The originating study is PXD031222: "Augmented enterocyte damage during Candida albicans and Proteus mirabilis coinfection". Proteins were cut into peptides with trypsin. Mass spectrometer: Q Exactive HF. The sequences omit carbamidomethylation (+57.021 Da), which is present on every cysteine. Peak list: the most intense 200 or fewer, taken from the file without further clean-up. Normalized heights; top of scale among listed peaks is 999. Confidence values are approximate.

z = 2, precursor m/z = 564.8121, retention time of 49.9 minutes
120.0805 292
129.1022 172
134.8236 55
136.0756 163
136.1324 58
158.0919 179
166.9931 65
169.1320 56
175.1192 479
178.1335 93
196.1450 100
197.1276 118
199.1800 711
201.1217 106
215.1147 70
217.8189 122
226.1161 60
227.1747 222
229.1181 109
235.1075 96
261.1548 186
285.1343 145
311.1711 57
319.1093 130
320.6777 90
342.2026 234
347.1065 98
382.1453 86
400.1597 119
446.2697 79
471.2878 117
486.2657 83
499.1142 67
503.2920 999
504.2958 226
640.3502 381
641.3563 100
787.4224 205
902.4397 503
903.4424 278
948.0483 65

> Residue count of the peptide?
The peptide is 10 residues long.

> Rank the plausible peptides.
1. LIDFHGGTLR, 99%

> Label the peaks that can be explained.
y5: 503.2920
a2: 199.1800
y8: 902.4397
y1: 175.1192
y6: 640.3502
immonium F: 120.0805
y8 M+1: 903.4424
b3: 342.2026
y5 M+1: 504.2958
b2: 227.1747
y7: 787.4224
y1-NH3: 158.0919
FH internal: 285.1343
DFH internal: 400.1597
ID internal: 229.1181
ID-CO internal: 201.1217
y6 M+1: 641.3563
y6^2+: 320.6777
y5-NH3: 486.2657
y4: 446.2697

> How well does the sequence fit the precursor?
Taking 564.8116 as the calculated m/z, the error equals +0.8 ppm.

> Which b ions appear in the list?
b2 and b3.

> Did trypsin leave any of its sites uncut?
No missed sites.